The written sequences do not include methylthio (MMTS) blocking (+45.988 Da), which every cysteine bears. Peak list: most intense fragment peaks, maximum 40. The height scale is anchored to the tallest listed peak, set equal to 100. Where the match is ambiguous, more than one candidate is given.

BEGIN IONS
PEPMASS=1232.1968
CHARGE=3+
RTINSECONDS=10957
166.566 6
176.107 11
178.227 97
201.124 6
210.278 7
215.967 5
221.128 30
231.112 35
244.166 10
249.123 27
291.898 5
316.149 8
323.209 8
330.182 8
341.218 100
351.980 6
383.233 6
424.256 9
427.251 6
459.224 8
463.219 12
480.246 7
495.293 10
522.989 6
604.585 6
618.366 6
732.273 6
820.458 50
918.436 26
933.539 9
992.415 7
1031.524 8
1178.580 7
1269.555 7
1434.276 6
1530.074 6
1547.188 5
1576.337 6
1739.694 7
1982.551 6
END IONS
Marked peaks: y2 = 244.166 | y3 = 341.218 | y8 = 918.436 | y9 = 1031.524 | y10 = 1178.580 | b2 = 249.123 | b4 = 463.219 | y3-H2O = 323.209 | y4-H3PO4 = 424.256 | y5-H3PO4 = 495.293 | y8-H3PO4 = 820.458 | y9-H3PO4 = 933.539 | b2-H2O = 231.112 | b3-H2O = 330.182 | a2 = 221.128 | int(TV) = 201.124 | int(TVD) = 316.149
Best match: FTVDLDSDEDFSGLDEKDEDEDFLPLDAT[Phospho]PPK
Certainty: 0.90
Modified residues: phosphorylation on T29
Organism: Mus musculus
Neutral mass: 3693.569 Da

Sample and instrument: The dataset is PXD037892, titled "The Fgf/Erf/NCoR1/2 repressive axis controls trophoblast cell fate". Sampled organism(s): Mus musculus. Experimental condition: strain: TSGFP trophoblast stem cell line; material: trophoblast stem cells; genotype: Tbl1x-3xFlag overexpression; treatment: PD0325901; dose: 3 µM; extract: anti-FLAG co-immunoprecipitation of nuclear extract, on-bead digest; method: Orbitrap Fusion Lumos. Peptides were generated by digestion with trypsin. Fragmentation was carried out by HCD.